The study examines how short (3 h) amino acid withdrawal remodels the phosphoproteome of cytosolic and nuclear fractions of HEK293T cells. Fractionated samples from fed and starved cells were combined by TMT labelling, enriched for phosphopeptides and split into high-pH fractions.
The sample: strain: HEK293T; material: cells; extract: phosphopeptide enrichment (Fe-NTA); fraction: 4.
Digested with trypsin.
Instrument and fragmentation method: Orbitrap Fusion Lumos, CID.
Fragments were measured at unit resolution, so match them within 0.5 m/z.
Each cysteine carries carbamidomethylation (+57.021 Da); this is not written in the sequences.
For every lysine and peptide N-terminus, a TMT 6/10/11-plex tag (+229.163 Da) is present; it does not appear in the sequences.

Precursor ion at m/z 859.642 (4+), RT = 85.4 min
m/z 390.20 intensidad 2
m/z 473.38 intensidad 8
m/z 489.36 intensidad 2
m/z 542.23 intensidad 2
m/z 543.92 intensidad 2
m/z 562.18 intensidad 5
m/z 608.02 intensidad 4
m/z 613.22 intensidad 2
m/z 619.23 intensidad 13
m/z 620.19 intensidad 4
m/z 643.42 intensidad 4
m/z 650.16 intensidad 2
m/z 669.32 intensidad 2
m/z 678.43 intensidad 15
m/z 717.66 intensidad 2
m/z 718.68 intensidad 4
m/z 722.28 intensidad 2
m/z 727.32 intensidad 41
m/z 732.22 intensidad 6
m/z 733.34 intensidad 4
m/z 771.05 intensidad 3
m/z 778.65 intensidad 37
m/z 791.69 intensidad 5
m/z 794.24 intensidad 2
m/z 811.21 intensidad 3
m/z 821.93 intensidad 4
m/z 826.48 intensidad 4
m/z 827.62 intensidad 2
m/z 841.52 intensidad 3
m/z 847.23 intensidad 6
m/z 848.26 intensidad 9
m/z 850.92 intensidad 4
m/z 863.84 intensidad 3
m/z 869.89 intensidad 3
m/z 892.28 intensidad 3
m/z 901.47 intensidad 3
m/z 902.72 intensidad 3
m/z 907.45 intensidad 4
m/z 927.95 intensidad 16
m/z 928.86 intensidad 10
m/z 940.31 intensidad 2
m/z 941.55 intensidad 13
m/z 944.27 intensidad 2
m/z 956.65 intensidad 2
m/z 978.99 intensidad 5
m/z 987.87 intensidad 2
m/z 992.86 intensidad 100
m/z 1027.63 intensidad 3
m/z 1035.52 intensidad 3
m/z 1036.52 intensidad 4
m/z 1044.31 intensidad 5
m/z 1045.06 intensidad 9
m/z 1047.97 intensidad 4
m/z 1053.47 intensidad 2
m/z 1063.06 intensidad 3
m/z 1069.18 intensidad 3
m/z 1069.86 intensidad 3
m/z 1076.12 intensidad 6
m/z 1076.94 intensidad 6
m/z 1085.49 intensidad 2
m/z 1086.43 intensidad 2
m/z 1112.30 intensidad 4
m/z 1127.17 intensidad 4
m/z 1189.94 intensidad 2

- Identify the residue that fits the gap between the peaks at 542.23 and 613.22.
  Taking the difference yields 70.99, in agreement with alanine (A), residue mass 71.04.

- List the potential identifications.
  {"LQAALDDEEAGGRPAMEPGNGS[Phospho]LDLGGDSAGR": "99%"}

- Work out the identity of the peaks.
  b3 542.23, y6 562.18, b4 613.22, y7 619.23, y7 isotope 620.19, y14++ 678.43, y8 732.22, y8 isotope 733.34, b13++ 778.65, b6 841.52, y9 847.23, y17-NH3++ or y17-H2O++ 848.26, b16++ 927.95, b17++ 992.86, y22++ 1076.12, b8 1085.49

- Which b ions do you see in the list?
  b3, b4, b6, b8, b13, b16 and b17.